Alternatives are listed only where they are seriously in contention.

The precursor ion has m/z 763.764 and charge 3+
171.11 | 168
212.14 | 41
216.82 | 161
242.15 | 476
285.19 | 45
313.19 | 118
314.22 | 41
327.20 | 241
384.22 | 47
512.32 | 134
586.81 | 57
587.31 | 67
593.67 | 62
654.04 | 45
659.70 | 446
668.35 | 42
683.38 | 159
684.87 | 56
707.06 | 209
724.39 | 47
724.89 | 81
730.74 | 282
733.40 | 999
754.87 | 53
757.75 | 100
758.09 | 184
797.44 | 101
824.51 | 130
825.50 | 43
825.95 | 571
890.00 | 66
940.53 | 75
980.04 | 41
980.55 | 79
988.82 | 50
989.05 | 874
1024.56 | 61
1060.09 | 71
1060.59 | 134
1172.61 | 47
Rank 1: AVAAPTKGKPPVPNSTVSARGQR - 0.90
PTMs: none | Share of listed intensity explained: 80% | Source protein: Treacle protein (Tcof1, O08784) | Position in protein: 708-730 | Measured neutral mass: 2288.270 Da | Stretches of unproven order: A1-V2, P11-V12, P13-R23
Interpreted peaks:
- 1172.61: y11
- 586.81: y11²⁺
- 684.87: y13²⁺
- 733.40: y14²⁺
- 797.44: y15²⁺
- 825.95: y16²⁺
- 890.00: y17²⁺
- 940.53: y18²⁺
- 989.05: y19²⁺
- 1024.56: y20²⁺
- 683.38: y20³⁺
- 1060.09: y21²⁺
- 707.06: y21³⁺
- 171.11: b2
- 242.15: b3
- 313.19: b4
- 824.51: b9
- 724.39: y14-H2O²⁺
- 724.89: y14-NH3²⁺
- 980.04: y19-H2O²⁺
- 285.19: a4
- 757.75: precursor-H2O³⁺
- 758.09: precursor-NH3³⁺
- 327.20: PTK internal
- 384.22: PTKG internal
- 512.32: PTKGK internal
- 587.31: y11²⁺ M+1
- 1060.59: y21²⁺ M+1

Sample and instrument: Sample source (organism): Mus musculus. Experimental condition: strain: NRAS-mutated mouse melanoma cells; material: cultured melanoma cells; medium: HAM F-12 with 10% fetal bovine serum; extract: anti-ARAF immunoprecipitation, on-bead tryptic digest. Protein cleavage by trypsin. Fragmentation: HCD; instrument: Q Exactive HF-X.